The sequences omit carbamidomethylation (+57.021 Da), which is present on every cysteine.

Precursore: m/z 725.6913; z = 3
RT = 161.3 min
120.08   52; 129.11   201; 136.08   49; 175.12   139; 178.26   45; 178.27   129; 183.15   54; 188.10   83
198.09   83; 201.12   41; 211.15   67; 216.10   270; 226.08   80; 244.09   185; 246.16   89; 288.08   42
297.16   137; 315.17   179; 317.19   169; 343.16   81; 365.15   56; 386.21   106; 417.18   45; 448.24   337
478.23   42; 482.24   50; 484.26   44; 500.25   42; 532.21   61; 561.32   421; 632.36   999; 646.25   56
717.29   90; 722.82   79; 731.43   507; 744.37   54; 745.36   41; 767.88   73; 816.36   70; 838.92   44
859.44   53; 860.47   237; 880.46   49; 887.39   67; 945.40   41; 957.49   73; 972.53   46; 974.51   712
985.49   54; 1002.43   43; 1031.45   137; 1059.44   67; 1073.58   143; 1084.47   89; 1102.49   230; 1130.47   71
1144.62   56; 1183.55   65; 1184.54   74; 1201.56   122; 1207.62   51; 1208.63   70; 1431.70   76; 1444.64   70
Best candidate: NTVAGGPFGDDAVNEVALMAAR
Assignment confidence: 0.99
Modifications: none
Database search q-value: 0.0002
Species: Rhizobium etli
Measured neutral mass: 2174.052 Da
Residues whose order the peaks leave open: N1-T2, P7-F8, G9-D11
Explained peaks:
120.08   52 <Imm-F>; 129.11   201 <none>; 136.08   49 <none>; 175.12   139 <y1>; 178.26   45 <none>; 178.27   129 <none>; 183.15   54 <none>; 188.10   83 <a2>
198.09   83 <b2-H2O>; 201.12   41 <internal TV>; 211.15   67 <none>; 216.10   270 <b2>; 226.08   80 <internal NE-H2O>; 244.09   185 <internal NE>; 246.16   89 <y2>; 288.08   42 <internal GDD>
297.16   137 <b3-H2O>; 315.17   179 <b3>; 317.19   169 <y3>; 343.16   81 <internal VNE>; 365.15   56 <none>; 386.21   106 <b4>; 417.18   45 <internal PFGD>; 448.24   337 <y4>
478.23   42 <none>; 482.24   50 <b6-H2O>; 484.26   44 <none>; 500.25   42 <b6>; 532.21   61 <internal PFGDD>; 561.32   421 <y5>; 632.36   999 <y6>; 646.25   56 <none>
717.29   90 <none>; 722.82   79 <none>; 731.43   507 <y7>; 744.37   54 <b8>; 745.36   41 <none>; 767.88   73 <none>; 816.36   70 <none>; 838.92   44 <none>
859.44   53 <none>; 860.47   237 <y8>; 880.46   49 <none>; 887.39   67 <none>; 945.40   41 <none>; 957.49   73 <y9-NH3>; 972.53   46 <none>; 974.51   712 <y9>
985.49   54 <none>; 1002.43   43 <none>; 1031.45   137 <b11>; 1059.44   67 <none>; 1073.58   143 <y10>; 1084.47   89 <b12-H2O>; 1102.49   230 <b12>; 1130.47   71 <none>
1144.62   56 <y11>; 1183.55   65 <b13-H2O>; 1184.54   74 <b13-NH3>; 1201.56   122 <b13>; 1207.62   51 <none>; 1208.63   70 <none>; 1431.70   76 <y14>; 1444.64   70 <b15>

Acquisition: The sample was obtained from Rhizobium etli CFN 42. Experimental condition: strain: CFN42; material: bacteroids from root nodules; setting: symbiosis with Phaseolus vulgaris; time: 18 days post-inoculation. Digest: trypsin. The instrument was LTQ, and the fragmentation method was HCD.